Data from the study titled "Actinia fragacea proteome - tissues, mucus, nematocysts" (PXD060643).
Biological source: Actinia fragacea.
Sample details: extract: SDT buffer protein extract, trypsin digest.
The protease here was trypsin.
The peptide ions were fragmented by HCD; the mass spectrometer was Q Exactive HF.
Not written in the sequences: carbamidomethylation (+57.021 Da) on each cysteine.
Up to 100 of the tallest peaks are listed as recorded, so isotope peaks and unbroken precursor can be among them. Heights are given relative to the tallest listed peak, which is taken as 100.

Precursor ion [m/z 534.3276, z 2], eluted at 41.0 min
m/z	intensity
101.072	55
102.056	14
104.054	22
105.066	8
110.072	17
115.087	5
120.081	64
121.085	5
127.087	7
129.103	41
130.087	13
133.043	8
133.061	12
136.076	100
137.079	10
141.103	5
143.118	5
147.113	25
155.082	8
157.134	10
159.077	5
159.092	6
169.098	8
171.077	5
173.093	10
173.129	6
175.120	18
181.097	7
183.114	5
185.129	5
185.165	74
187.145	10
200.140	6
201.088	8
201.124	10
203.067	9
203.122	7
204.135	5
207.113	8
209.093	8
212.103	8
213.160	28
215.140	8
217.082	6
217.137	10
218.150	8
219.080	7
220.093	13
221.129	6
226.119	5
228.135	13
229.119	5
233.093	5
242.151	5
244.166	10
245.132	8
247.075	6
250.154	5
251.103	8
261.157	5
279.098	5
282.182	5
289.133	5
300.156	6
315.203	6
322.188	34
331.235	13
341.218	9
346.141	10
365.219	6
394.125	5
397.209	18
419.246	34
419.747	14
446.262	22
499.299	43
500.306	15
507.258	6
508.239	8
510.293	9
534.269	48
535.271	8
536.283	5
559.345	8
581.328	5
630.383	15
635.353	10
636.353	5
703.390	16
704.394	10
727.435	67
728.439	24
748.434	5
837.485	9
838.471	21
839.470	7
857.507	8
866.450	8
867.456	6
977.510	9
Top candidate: LVQPAIDIAK
Posterior probability: 99%
Modifications: none; Calculated monoisotopic mass: 1066.6386 Da; Precursor mass error: +1.9 ppm; Protein match: Glutathione hydrolase 1 proenzyme-like (LOC116294740, A0A6P8I069); Protein positions: 172-181; Measured neutral mass: 1066.641 Da; Termini: one end was not made by the enzyme; Order taken from the database: L1-V2
Annotated peaks: 101.07 imm Q | 129.10 y1-H2O | 130.09 y1-NH3 | 147.11 y1 | 185.17 a2 | 200.14 y2-H2O | 201.12 y2-NH3 | 213.16 b2 | 218.15 y2 | 282.18 int. PAI | 300.16 int. AID | 331.24 y3 | 341.22 b3 | 397.21 int. PAID | 419.25 y8-H2O(2+) | 419.75 y8-H2O(2+) M+1 | 446.26 y4 | 510.29 int. PAIDI | 559.35 y5 | 581.33 int. PAIDIA | 630.38 y6 | 727.44 y7 | 728.44 y7 M+1 | 837.49 y8-H2O | 838.47 y8-NH3 | 839.47 y8-NH3 M+1